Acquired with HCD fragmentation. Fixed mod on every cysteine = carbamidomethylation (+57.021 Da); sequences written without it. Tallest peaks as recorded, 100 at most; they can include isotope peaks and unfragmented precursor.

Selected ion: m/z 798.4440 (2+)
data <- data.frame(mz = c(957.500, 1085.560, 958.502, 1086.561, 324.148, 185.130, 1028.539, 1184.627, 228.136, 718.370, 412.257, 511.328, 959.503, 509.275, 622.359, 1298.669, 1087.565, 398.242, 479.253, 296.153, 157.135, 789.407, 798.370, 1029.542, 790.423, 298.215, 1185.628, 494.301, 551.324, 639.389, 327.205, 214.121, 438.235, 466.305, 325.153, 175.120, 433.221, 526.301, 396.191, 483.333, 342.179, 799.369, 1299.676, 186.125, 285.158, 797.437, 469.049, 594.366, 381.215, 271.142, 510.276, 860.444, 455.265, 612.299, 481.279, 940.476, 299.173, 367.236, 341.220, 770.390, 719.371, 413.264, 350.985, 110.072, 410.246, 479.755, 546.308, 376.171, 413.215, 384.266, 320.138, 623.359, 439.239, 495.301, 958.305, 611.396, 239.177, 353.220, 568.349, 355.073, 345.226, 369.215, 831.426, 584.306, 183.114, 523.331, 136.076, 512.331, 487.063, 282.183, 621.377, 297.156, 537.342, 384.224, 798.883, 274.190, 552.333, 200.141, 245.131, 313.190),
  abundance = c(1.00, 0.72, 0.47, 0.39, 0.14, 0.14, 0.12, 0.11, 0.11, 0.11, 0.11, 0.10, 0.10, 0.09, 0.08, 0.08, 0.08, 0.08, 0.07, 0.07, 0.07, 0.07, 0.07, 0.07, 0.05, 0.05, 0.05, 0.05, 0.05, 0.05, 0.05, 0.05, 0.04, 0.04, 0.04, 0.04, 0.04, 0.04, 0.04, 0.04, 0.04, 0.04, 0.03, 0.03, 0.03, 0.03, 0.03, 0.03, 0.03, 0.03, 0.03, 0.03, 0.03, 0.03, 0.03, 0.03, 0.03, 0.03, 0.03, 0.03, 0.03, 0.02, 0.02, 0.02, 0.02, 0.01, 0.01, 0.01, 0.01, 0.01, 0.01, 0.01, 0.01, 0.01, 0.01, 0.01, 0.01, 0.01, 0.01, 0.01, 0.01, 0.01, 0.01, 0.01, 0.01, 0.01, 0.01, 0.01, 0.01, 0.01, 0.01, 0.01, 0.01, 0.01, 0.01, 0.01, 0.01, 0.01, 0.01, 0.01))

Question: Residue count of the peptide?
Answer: 17 residues long.

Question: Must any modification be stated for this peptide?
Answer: No, there is none to report.

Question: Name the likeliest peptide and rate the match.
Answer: AILNVGAPAAGMNAAVR
Confidence: very high

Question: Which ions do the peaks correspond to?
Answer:
175.120	y1
274.190	y2
345.226	y3
718.370	y7
789.407	y8
860.444	y9
957.500	y10
479.253	y10++
1028.539	y11
1085.560	y12
1184.627	y13
1298.669	y14
185.130	b2
298.215	b3
412.257	b4
511.328	b5
568.349	b6
639.389	b7
940.476	y10-NH3
584.306	y13-NH3++
494.301	b5-NH3
551.324	b6-NH3
621.377	b7-H2O
622.359	b7-NH3
157.135	a2
483.333	a5
186.125	int(NV-CO)
200.141	int(LN-CO)
214.121	int(NV)
228.136	int(LN)
271.142	int(NVG)
297.156	int(GAPA)
327.205	int(LNV)
341.220	int(ILN)
342.179	int(NVGA)
384.224	int(LNVG)
413.264	b4 isotope
479.755	y10++ isotope
495.301	b5-NH3 isotope
512.331	b5 isotope
552.333	b6-NH3 isotope
623.359	b7-NH3 isotope
719.371	y7 isotope
958.502	y10 isotope
959.503	y10 2nd isotope
1029.542	y11 isotope
1086.561	y12 isotope
1087.565	y12 2nd isotope
1185.628	y13 isotope
1299.676	y14 isotope

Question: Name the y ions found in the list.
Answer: y1, y2, y3, y7, y8, y9, y10, y11, y12, y13 and y14.

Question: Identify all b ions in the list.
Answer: b2, b3, b4, b5, b6 and b7.

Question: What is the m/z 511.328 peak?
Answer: m/z 511.328: b5, the first 5 residues (AILNV), charge 1+.